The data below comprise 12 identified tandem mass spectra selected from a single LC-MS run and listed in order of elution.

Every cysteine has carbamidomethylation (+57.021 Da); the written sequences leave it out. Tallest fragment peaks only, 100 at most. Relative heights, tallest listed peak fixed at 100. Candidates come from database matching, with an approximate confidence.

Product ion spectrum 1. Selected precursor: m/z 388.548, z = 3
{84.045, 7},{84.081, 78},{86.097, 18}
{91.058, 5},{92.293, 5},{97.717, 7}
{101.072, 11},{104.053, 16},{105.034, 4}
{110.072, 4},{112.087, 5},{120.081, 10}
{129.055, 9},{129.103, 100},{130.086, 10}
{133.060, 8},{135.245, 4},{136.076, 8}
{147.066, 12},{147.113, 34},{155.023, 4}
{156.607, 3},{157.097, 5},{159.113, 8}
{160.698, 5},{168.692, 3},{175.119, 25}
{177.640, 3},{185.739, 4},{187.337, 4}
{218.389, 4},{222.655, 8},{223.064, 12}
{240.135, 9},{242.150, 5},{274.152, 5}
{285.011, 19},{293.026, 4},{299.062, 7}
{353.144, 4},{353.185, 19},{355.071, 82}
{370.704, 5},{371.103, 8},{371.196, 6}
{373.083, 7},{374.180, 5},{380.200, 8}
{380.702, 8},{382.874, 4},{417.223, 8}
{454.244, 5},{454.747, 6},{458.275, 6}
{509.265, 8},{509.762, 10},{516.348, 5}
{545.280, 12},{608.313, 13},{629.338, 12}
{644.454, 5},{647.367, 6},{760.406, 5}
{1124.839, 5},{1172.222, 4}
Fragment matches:
175.119 → y1
417.223 → y3
545.280 → y4
760.406 → y6
380.702 → y6^2
454.244 → y7^2
509.265 → y8-H2O^2
509.762 → y8-NH3^2
240.135 → b2-NH3
120.081 → b2-H2O^2
382.874 → precursor-NH3^3
84.045 → immonium Q-NH3
84.081 → immonium K-NH3
101.072 → immonium Q
112.087 → immonium R-NH3
Ranked matches:
#1 KQFSKQQNR - 90%

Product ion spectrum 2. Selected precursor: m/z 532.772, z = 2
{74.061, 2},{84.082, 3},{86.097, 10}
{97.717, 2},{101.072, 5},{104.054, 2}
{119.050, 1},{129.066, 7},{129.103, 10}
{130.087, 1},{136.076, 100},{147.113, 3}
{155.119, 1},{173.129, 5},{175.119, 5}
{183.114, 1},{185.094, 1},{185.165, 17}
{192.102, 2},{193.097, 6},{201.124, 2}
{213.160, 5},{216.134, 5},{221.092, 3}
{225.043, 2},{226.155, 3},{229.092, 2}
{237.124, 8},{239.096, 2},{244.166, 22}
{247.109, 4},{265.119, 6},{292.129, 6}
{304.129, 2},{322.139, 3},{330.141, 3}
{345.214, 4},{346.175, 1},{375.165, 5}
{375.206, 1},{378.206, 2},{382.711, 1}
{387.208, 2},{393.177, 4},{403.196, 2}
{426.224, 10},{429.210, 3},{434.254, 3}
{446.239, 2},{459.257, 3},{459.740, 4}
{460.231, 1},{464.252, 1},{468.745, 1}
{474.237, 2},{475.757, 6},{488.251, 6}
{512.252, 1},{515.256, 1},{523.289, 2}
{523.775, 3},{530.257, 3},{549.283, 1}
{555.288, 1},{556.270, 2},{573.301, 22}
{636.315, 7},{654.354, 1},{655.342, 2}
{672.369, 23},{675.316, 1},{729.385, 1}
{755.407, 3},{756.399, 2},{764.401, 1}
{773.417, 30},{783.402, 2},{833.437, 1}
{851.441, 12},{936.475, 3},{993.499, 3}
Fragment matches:
147.113 → y1
244.166 → y2
345.214 → y3
459.257 → y4
573.301 → y5
672.369 → y6
773.417 → y7
387.208 → y7^2
936.475 → y8
468.745 → y8^2
993.499 → y9
129.066 → b2
292.129 → b3
393.177 → b4
129.103 → y1-H2O
130.087 → y1-NH3
226.155 → y2-H2O
555.288 → y5-H2O
556.270 → y5-NH3
654.354 → y6-H2O
655.342 → y6-NH3
755.407 → y7-H2O
378.206 → y7-H2O^2
459.740 → y8-H2O^2
460.231 → y8-NH3^2
488.251 → y9-H2O^2
375.165 → b4-H2O
474.237 → b5-H2O
101.072 → a2
173.129 → int(TV-CO)
183.114 → int(TV-H2O)
193.097 → int(GY-CO)
201.124 → int(TV)
221.092 → int(GY)
229.092 → int(NN)
237.124 → int(YT-CO)
247.109 → int(YT-H2O)
265.119 → int(YT)
304.129 → int(GYT-H2O)
322.139 → int(GYT)
330.141 → int(NNT)
429.210 → int(TVNN)
74.061 → immonium T
84.082 → immonium K-NH3
136.076 → immonium Y
Ranked matches:
#1 AGYTVNNTPK - 99%

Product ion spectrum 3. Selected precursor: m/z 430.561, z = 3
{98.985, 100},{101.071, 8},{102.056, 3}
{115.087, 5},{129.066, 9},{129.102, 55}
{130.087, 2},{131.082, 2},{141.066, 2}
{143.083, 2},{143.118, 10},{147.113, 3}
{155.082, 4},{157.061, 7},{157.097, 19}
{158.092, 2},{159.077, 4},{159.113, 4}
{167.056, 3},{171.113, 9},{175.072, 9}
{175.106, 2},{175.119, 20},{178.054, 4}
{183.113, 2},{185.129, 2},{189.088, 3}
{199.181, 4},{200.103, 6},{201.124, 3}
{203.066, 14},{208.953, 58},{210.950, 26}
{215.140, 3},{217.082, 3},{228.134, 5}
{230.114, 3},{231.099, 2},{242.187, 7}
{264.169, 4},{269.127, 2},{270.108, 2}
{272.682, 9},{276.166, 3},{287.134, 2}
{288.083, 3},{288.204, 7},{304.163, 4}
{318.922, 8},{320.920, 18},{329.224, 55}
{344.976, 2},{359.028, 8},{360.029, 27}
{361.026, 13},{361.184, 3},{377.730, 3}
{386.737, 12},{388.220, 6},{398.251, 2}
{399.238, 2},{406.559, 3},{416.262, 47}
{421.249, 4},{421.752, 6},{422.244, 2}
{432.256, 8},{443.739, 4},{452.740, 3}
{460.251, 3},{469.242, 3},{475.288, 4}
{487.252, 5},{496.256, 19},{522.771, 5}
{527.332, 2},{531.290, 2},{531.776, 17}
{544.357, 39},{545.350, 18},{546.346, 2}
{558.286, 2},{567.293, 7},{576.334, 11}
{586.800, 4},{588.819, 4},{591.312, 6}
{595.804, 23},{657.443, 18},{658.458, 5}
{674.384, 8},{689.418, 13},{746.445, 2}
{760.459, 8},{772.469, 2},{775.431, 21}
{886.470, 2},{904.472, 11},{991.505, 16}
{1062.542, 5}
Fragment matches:
175.119 → y1
304.163 → y2
432.256 → y3
674.384 → y5
775.431 → y6
388.220 → y6^2
904.472 → y7
452.740 → y7^2
991.505 → y8
496.256 → y8^2
1062.542 → y9
531.776 → y9^2
567.293 → y10^2
595.804 → y11^2
157.097 → b2
228.134 → b3
558.286 → b11^2
158.092 → y1-NH3
287.134 → y2-NH3
527.332 → y4-H2O
264.169 → y4-H2O^2
886.470 → y7-H2O
443.739 → y7-H2O^2
487.252 → y8-H2O^2
522.771 → y9-H2O^2
586.800 → y11-H2O^2
129.102 → a2
200.103 → int(GAA)
230.114 → int(AAS)
102.056 → immonium E
Ranked matches:
#1 VGAASETELKER - 99%
Looks chimeric with: SDLKQLR (2+, m/z 430.25): b2 203.066, y2 288.204, y3 416.262, y4 544.357, y5 657.443, y6 772.469

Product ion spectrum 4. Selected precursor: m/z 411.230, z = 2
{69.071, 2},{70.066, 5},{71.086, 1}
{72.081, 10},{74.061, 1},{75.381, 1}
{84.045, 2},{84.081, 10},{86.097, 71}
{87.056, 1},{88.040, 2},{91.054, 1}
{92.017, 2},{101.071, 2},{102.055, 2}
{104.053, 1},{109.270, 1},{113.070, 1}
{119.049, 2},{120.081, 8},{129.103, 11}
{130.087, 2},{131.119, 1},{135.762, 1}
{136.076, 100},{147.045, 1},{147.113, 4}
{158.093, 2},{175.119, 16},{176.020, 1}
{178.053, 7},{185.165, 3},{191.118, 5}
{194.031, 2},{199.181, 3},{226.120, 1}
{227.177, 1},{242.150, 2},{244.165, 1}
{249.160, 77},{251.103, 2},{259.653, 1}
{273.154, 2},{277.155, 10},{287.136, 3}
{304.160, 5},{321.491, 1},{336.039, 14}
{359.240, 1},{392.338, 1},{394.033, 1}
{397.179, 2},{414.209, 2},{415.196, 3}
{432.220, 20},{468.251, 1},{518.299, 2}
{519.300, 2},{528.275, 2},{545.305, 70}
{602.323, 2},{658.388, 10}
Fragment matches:
175.119 → y1
359.240 → y3
545.305 → y5
273.154 → y5^2
658.388 → y6
277.155 → b2
158.093 → y1-NH3
528.275 → y5-NH3
249.160 → a2
242.150 → int(GAI)
84.045 → immonium E-H2O
86.097 → immonium L/I
102.055 → immonium E
136.076 → immonium Y
Ranked matches:
#1 YIEGAIR - 85%

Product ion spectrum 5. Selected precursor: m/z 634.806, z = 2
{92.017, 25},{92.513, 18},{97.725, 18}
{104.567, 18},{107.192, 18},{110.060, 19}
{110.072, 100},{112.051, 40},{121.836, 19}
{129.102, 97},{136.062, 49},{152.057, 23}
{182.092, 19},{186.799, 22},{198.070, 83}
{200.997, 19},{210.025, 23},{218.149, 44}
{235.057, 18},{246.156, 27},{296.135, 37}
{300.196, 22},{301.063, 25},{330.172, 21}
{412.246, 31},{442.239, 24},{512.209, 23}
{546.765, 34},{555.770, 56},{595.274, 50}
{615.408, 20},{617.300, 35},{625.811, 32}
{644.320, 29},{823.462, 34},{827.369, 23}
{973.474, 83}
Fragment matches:
218.149 → y2
442.239 → y4
644.320 → y6
973.474 → y9
555.770 → y10^2
296.135 → b3
512.209 → b5
827.369 → b8
129.102 → y1-H2O
546.765 → y10-H2O^2
110.072 → immonium H
Ranked matches:
#1 GTHSELMASHAK - 99%

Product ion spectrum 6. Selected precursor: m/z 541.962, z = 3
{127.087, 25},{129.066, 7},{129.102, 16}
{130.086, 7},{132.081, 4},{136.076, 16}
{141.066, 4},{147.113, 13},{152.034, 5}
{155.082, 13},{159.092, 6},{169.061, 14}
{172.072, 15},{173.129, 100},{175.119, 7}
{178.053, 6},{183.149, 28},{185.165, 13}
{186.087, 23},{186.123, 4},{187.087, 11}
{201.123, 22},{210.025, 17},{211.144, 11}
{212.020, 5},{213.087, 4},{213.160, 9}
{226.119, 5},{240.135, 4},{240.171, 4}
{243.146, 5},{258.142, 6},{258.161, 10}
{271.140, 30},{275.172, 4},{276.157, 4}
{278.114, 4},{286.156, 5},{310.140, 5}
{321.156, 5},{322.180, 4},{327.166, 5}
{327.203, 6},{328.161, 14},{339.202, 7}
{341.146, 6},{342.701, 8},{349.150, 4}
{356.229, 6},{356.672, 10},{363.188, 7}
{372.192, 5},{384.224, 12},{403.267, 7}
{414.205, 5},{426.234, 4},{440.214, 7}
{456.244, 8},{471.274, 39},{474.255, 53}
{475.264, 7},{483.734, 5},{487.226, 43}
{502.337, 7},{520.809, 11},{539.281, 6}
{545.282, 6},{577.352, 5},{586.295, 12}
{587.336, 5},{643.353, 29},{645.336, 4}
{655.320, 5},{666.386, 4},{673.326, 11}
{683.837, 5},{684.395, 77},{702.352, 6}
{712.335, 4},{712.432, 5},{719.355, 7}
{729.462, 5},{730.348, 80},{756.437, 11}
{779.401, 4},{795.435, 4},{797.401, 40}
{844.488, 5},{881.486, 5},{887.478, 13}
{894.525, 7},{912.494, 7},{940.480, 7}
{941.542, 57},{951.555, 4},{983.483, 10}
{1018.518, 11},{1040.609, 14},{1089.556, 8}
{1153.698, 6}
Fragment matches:
147.113 → y1
276.157 → y2
474.255 → y4
587.336 → y5
684.395 → y6
342.701 → y6^2
894.525 → y8
951.555 → y9
372.192 → b4
487.226 → b5
586.295 → b6
673.326 → b7
730.348 → b8
414.205 → b9^2
940.480 → b10
129.102 → y1-H2O
130.086 → y1-NH3
258.142 → y2-H2O
456.244 → y4-H2O
666.386 → y6-H2O
655.320 → b7-H2O
328.161 → b7-H2O^2
712.335 → b8-H2O
356.672 → b8-H2O^2
645.336 → a7
702.352 → a8
912.494 → a10
Ranked matches:
#1 RSGADVSGPIPLPTEK - 99%
Looks chimeric with: SLGNVIVPDQVVKQK (3+, m/z 541.99): b2 201.123, y2 275.172, y3 403.267, y4 502.337, y6 729.462, y7 844.488, y8 941.542, y9 1040.609, y10 1153.698

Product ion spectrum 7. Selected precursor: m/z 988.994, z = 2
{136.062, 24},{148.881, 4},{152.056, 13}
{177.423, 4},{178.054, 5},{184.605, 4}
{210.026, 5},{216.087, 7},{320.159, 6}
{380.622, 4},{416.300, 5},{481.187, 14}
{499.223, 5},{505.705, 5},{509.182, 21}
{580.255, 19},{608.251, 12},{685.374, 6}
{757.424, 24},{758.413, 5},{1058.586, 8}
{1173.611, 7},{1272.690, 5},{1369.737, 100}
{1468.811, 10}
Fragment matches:
416.300 → y3
757.424 → y6
1058.586 → y9
1173.611 → y10
1272.690 → y11
1369.737 → y12
685.374 → y12^2
1468.811 → y13
509.182 → b5
608.251 → b6
481.187 → a5
580.255 → a6
Ranked matches:
#1 AGCGYVPVDTSIPEDRIK - 90%

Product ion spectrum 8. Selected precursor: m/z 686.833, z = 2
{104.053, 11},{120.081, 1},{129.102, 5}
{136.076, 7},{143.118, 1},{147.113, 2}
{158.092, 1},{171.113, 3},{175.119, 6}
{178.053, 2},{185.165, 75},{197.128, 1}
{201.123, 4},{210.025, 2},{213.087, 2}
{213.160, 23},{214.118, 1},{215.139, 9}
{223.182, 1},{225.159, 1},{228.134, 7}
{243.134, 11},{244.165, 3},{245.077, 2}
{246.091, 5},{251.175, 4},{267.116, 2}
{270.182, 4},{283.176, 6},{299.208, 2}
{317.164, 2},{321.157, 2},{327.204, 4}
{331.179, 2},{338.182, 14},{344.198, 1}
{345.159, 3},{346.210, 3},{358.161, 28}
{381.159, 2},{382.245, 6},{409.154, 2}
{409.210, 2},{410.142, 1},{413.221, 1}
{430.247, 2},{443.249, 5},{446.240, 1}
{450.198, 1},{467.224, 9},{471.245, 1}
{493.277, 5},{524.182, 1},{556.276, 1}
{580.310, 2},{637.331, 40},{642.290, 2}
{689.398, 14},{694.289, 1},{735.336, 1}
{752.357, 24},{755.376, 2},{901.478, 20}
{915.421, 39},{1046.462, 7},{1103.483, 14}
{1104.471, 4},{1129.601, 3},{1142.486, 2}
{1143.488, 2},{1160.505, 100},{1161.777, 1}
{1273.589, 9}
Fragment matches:
175.119 → y1
338.182 → y2
467.224 → y3
580.310 → y4
637.331 → y5
752.357 → y6
915.421 → y7
1046.462 → y8
1103.483 → y9
1160.505 → y10
1273.589 → y11
213.160 → b2
270.182 → b3
327.204 → b4
158.092 → y1-NH3
321.157 → y2-NH3
450.198 → y3-NH3
735.336 → y6-NH3
1142.486 → y10-H2O
1143.488 → y10-NH3
185.165 → a2
299.208 → a4
143.118 → int(LG-CO)
171.113 → int(LG)
228.134 → int(LGG)
246.091 → int(GGM)
409.154 → int(GGMY)
104.053 → immonium M
136.076 → immonium Y
Ranked matches:
#1 VLGGMYDGIEYR - 99%
Looks chimeric with: IEDIPDPVFAQK (2+, m/z 686.36): y1 147.113, b2 243.134, y3 346.210, b3 358.161, b4 471.245, y4 493.277, y6 689.398, y8 901.478

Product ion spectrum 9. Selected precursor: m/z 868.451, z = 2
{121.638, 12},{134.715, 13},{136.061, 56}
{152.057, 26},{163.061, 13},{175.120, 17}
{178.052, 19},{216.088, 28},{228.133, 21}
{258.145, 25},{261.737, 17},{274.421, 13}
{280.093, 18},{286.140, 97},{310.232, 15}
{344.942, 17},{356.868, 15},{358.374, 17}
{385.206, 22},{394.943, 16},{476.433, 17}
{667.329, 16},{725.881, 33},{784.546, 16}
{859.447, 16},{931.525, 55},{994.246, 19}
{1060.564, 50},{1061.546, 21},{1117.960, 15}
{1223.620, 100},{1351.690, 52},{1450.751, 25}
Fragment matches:
175.120 → y1
931.525 → y8
1060.564 → y9
1223.620 → y10
1351.690 → y11
1450.751 → y12
725.881 → y12^2
286.140 → b3
385.206 → b4
667.329 → y11-H2O^2
258.145 → a3
859.447 → precursor-H2O^2
228.133 → int(VQ)
Ranked matches:
#1 DGIVQYEGELDTLKR - 90%

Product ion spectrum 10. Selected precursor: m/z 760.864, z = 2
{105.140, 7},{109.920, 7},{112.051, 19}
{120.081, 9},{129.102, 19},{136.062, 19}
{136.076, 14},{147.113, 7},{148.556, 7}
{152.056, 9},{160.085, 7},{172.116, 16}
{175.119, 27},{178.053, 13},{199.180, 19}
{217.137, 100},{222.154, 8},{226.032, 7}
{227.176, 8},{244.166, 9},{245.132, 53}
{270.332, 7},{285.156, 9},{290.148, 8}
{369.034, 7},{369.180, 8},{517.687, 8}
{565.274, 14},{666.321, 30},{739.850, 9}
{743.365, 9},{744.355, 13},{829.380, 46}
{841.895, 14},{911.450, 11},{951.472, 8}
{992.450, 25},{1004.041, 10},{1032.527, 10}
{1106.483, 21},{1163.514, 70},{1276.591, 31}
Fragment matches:
175.119 → y1
290.148 → y2
565.274 → y4
666.321 → y5
829.380 → y6
992.450 → y7
1106.483 → y8
1163.514 → y9
1276.591 → y10
245.132 → b2
217.137 → a2
199.180 → int(LL-CO)
227.176 → int(LL)
285.156 → int(LGN)
120.081 → immonium F
136.076 → immonium Y
Ranked matches:
#1 MLLGNYYTFQDR - 99%

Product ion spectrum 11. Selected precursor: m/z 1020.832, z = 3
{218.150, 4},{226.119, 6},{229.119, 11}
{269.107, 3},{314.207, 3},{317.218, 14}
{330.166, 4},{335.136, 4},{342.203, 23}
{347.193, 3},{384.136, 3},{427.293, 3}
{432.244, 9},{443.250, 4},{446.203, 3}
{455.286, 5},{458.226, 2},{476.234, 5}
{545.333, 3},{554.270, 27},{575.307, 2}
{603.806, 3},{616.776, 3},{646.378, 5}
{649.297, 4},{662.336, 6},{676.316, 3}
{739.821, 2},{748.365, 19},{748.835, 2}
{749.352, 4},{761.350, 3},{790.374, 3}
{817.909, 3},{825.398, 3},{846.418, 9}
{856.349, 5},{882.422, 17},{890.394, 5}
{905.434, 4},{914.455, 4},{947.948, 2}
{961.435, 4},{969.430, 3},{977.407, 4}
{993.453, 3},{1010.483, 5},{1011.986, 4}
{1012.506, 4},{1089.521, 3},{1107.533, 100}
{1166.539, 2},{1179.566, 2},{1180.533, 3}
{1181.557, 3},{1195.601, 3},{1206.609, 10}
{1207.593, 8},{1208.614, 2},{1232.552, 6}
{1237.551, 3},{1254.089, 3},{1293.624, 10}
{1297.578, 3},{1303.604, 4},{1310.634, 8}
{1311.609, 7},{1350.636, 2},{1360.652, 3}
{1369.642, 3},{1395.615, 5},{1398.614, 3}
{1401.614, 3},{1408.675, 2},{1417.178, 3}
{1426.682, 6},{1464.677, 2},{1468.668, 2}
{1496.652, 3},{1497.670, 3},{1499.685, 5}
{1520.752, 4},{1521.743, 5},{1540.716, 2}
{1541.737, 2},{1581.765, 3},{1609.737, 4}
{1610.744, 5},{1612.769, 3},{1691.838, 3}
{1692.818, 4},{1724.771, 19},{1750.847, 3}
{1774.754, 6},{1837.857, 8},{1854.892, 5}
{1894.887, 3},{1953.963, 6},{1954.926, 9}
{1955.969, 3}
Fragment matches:
218.150 → y2
347.193 → y3
476.234 → y4
575.307 → y5
662.336 → y6
825.398 → y7
882.422 → y8
1010.483 → y9
1107.533 → y10
554.270 → y10^2
1206.609 → y11
603.806 → y11^2
1369.642 → y12
1426.682 → y13
1540.716 → y14
1750.847 → y16
1303.604 → y24^2
229.119 → b2
342.203 → b3
455.286 → b4
1195.601 → b11
1310.634 → b12
1520.752 → b14
817.909 → b15^2
1691.838 → b16
846.418 → b16^2
1854.892 → b17
1953.963 → b18
330.166 → y3-NH3
458.226 → y4-H2O
993.453 → y9-NH3
1089.521 → y10-H2O
1408.675 → y13-H2O
1837.857 → b17-NH3
314.207 → a3
427.293 → a4
226.119 → int(PQ)
335.136 → int(NGY)
443.250 → int(DIIT)
446.203 → int(PQGY)
Ranked matches:
#1 IDIITDQTSAHDPLNGYVPQGYSVEEAK - 99%
Looks chimeric with: SFREEVPEEEYTIDIGK (2+, m/z 1021.00): y3 317.218, y4 432.244, y5 545.333, y6 646.378, b5 649.297, b6 748.365, b10 1232.552, y11 1293.624, b11 1395.615, b12 1496.652, y13 1521.743, b13 1609.737, b14 1724.771

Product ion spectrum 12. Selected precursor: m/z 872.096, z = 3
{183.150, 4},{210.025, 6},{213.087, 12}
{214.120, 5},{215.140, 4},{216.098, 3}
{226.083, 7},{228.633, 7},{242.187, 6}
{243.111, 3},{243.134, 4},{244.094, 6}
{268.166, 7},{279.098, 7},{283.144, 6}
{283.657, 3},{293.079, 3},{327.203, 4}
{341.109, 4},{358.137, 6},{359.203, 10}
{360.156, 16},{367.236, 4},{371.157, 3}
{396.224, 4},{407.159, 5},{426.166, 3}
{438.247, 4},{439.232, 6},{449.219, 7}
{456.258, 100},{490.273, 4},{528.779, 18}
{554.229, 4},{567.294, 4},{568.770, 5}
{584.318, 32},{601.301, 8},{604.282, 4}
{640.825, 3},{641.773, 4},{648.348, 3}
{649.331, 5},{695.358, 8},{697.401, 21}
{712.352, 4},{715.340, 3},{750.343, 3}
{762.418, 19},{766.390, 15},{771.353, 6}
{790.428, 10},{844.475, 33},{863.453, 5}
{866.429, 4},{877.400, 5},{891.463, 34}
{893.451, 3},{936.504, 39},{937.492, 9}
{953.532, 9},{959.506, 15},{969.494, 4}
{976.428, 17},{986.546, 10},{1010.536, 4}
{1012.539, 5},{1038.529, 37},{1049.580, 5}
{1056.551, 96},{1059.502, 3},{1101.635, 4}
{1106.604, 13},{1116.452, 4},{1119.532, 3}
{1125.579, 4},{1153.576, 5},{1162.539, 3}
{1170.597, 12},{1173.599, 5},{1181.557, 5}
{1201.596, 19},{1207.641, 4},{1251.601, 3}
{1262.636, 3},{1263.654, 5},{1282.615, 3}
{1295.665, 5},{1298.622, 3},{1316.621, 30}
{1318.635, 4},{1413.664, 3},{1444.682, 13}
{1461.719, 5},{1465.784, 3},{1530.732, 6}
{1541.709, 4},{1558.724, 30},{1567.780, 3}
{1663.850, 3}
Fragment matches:
359.203 → y3
456.258 → y4
228.633 → y4^2
584.318 → y5
697.401 → y6
844.475 → y7
959.506 → y8
1056.551 → y9
528.779 → y9^2
1170.597 → y10
649.331 → b5
762.418 → b6
891.463 → b7
1038.529 → b8
1201.596 → b9
601.301 → b9^2
1316.621 → b10
1444.682 → b11
1558.724 → b12
438.247 → y4-H2O
439.232 → y4-NH3
567.294 → y5-NH3
283.657 → y5-H2O^2
1153.576 → y10-NH3
640.825 → y11-H2O^2
1298.622 → b10-H2O
1541.709 → b12-NH3
771.353 → b12-NH3^2
877.400 → b14-NH3^2
1119.532 → b18-H2O^2
1010.536 → a8
1173.599 → a9
1530.732 → a12
213.087 → int(PD)
215.140 → int(LE-CO)
216.098 → int(DQ-CO)
243.111 → int(QN)
243.134 → int(LE)
244.094 → int(DQ)
279.098 → int(YD)
358.137 → int(DQN)
360.156 → int(PDF)
407.159 → int(YDQ)
426.166 → int(FYD)
554.229 → int(FYDQ)
Ranked matches:
#1 YTDRLLEFYDQNPDFIQPPSR - 90%
Looks chimeric with: IKPGDTIVEPTSGNTGIGLAFVCAAK (3+, m/z 872.80): b2 242.187, y4 449.219, y6 695.358, y7 766.390, y9 936.504, b9 953.532, y10 1049.580, y11 1106.604, y17 1663.850

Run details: Taxon: Staphylococcus aureus. The study examines how the atypical small RNA RsaC of Staphylococcus aureus controls the oxidative stress response, manganese import and nutritional immunity. Label-free proteomics compared cytoplasmic proteins of tested strains grown for 6 h in BHI or in manganese-depleted (chelex-treated) BHI with or without added MnCl2. enzyme=trypsin.